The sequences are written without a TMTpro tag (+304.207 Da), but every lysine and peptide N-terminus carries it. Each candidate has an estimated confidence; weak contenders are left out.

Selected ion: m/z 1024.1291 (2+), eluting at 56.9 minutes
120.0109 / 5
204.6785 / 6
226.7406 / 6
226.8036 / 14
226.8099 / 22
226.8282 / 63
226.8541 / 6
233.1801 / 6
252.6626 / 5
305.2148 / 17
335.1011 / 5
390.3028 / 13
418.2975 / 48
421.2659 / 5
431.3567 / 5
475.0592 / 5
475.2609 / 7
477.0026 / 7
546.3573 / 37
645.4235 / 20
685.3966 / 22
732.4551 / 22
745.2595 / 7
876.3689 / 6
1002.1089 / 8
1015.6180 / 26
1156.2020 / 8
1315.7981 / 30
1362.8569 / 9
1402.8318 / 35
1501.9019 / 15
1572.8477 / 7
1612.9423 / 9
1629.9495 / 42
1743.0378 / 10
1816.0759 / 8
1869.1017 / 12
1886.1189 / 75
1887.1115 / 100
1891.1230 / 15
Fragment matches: y4 = 475.2609, y6 +PL = 685.3966, y9 +PTK = 1315.7981, y10 +S = 1402.8318, y11 +V = 1501.9019, y12 +Q = 1629.9495, b1 +I = 418.2975, b2 +Q = 546.3573, b3 +V = 645.4235, b4 +S = 732.4551, b7 +PTK = 1362.8569, y12-NH3 = 1612.9423, a1 = 390.3028, precursor-NH3 2+ = 1015.6180, tag ion = 305.2148
Candidate peptides:
#1 IQVSPTKPLATQR [0.99]
Modifications: only the fixed ones
Precursor mass error: -0.5 ppm
Share of listed intensity explained: 46%
Observed mass: 2046.244 Da

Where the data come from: Digestion of the proteins employed trypsin. Instrument: Orbitrap Fusion Lumos.